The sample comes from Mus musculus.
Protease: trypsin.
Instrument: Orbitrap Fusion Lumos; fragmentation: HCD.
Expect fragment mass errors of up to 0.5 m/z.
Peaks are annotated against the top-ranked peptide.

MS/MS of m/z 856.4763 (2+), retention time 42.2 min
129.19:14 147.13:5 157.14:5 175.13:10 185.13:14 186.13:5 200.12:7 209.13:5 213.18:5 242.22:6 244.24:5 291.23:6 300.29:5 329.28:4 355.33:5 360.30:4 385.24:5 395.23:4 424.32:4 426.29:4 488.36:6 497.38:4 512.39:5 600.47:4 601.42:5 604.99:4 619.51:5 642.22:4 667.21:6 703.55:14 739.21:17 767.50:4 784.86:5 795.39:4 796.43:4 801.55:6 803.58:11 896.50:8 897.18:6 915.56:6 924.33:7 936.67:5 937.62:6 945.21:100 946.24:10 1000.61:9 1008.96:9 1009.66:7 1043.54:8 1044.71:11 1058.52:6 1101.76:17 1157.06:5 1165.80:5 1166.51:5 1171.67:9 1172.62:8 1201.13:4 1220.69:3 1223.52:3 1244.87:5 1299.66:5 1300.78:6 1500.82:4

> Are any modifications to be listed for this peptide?
Negative.

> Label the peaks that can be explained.
175.13 = y1; 360.30 = y3; 488.36 = y4; 601.42 = y5; 801.55 = y7; 915.56 = y8; 1043.54 = y9; 1171.67 = y10; 1299.66 = y11; 213.18 = b2; 300.29 = b3; 157.14 = y1-H2O; 395.23 = b4-H2O; 185.13 = a2; 385.24 = a4; 1172.62 = y10 isotope

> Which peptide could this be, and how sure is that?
{"IVSLQQQNSLLQNAR": "99%"}